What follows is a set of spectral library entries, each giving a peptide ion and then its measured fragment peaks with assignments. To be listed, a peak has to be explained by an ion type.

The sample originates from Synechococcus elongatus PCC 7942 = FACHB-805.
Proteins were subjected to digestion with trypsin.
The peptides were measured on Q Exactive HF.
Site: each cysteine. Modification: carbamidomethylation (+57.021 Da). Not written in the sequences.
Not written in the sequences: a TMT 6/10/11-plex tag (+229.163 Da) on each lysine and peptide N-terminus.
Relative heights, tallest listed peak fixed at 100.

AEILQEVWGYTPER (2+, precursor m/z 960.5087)
112.087 5 imm R-NH3
136.076 13 imm Y
158.093 6 y1-NH3
159.092 18 imm W
175.119 40 y1
230.170 100 intact tag
273.213 12 a1
301.207 18 b1
384.188 16 y3-NH3
401.215 10 y3
402.256 10 a2
430.250 41 b2
515.339 9 a3
543.334 22 b3
623.801 6 y10-H2O²⁺
656.418 13 b4
722.347 6 y6
784.477 9 b5
908.427 5 y7
913.520 17 b6
1007.496 5 y8
1008.497 5 y8 13C
1012.589 11 b7
1118.536 8 y9-H2O
1136.546 82 y9
1246.593 7 y10-H2O
1247.580 17 y10-NH3
1264.599 7 y10
1377.685 9 y11
1490.768 4 y12
ID confidence: 0.99

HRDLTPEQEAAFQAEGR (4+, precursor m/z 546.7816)
110.072 100 imm H
112.087 13 imm R-NH3
120.081 75 imm F
158.093 21 y1-NH3
175.119 53 y1
215.114 9 y2-NH3
230.171 84 intact tag
232.141 28 y2
319.683 8 b3²⁺
361.183 9 y3
417.743 5 b5-H2O²⁺
426.748 17 b5²⁺
432.221 33 y4
539.797 36 b7²⁺
543.252 13 y5-NH3
560.279 20 y5
603.826 34 b8²⁺
668.347 49 b9²⁺
703.865 25 b10²⁺
707.348 17 y6
739.383 9 b11²⁺
778.384 13 y7
1078.589 6 b7
ID confidence: 0.99

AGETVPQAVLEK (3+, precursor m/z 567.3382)
230.170 98 intact tag
273.212 12 a1
297.156 50 internal PQA
301.207 7 b1
358.229 5 b2
376.276 63 y1
396.224 5 internal VPQA
459.276 7 a3
487.272 32 b3
487.308 10 y2-H2O
505.318 65 y2
570.309 20 b4-H2O
588.319 83 b4
618.403 62 y3
659.393 33 a5
669.378 14 b5-H2O
687.388 100 b5
717.471 20 y4
788.508 20 y5
983.537 6 b8
ID confidence: 0.99